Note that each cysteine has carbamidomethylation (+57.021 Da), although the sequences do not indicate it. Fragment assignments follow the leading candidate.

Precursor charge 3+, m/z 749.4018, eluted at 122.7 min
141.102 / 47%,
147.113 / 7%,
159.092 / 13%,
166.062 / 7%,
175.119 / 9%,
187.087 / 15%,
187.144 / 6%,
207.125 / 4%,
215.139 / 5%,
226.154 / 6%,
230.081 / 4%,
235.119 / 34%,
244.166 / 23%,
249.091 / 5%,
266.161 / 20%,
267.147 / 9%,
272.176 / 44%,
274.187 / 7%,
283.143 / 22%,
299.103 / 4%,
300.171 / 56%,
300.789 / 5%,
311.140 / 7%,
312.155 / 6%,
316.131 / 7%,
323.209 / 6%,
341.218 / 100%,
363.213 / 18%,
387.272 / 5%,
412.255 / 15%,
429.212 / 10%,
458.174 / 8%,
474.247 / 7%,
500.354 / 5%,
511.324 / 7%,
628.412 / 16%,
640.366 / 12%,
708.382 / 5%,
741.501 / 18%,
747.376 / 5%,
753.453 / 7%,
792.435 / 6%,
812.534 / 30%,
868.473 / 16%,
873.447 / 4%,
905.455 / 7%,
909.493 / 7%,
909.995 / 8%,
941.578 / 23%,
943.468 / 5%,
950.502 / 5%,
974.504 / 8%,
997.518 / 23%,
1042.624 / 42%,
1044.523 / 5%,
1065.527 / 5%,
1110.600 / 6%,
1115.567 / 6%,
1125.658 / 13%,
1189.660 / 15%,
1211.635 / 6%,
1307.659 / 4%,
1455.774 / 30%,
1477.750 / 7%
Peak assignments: 147.113: y(1) +K, 244.166: y(2) +P, 341.218: y(3) +P, 412.255: y(4) +A, 511.324: y(5) +V, 640.366: y(6) +E, 753.453: y(7) +I, 868.473: y(8) +D, 997.518: y(9) +E, 1110.600: y(10) +I, 1455.774: y(13) +PFT, 792.435: y(14)^2+ +K, 909.493: y(16)^2+ +PH, 300.171: b(2) +LW, 429.212: b(3) +E, 747.376: b(12)^2+, 226.154: y(2)-H2O, 323.209: y(3)-H2O, 272.176: a(2), 187.144: internal TI-CO, 207.125: internal PH-CO, 215.139: internal TI, 235.119: internal PH, 266.161: internal HK, 316.131: internal WE, 363.213: internal PHK, 708.382: internal PHKPFT, 159.092: immonium W, 909.995: y(16)^2+ 13C
Sequence: LWEPHKPFTIEDIEVAPPK
Posterior probability: 98%
Close rivals: n/a
Elemental formula: C107H160N24O29 | Mass error: +2.3 ppm | Matched intensity: 56% | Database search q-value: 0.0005 | Order taken from the database: L1-W2, P4-H5, P7-T9

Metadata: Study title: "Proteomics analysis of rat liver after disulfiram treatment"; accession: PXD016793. The biological material was derived from Rattus norvegicus. Sample details: strain: Sprague-Dawley; material: liver; treatment: disulfiram; dose: 100 mg/kg body weight; medium: standard diet; time: 12 weeks. Digestion: trypsin. Precursors were fragmented using HCD; instrument: Q Exactive.